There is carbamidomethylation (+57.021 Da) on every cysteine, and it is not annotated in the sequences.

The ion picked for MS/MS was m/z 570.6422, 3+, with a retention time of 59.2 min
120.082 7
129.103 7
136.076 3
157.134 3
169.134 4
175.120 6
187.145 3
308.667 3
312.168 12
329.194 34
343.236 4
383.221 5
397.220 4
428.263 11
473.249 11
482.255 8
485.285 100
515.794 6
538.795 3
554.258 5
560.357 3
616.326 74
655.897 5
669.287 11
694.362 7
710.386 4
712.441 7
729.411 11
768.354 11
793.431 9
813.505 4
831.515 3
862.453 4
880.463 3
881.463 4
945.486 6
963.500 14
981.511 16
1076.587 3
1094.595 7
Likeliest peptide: MSIKAYVSTLMGVPGR (99%)
Bond coverage: 9 of 15; Taxon: Homo sapiens; Residues whose order the peaks leave open: M1-Y6, P14-G15
Peak identities:
485.285 → y(5)
616.326 → y(6)
329.194 → y(3)
981.511 → b(9)
963.500 → b(9)-H2O
312.168 → y(3)-NH3
428.263 → y(4)
729.411 → y(7)
793.431 → b(7)
482.255 → b(9)-H2O²⁺
1094.595 → b(10)
694.362 → b(6)
175.120 → y(1)
881.463 → b(8) M+1
397.220 → b(7)²⁺
862.453 → b(8)-H2O
880.463 → b(8)
136.076 → immonium Y
538.795 → b(10)-H2O²⁺
1076.587 → b(10)-H2O
308.667 → y(6)²⁺

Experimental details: Taxon: Homo sapiens. Proteolysis: trypsin. Acquired with HCD fragmentation.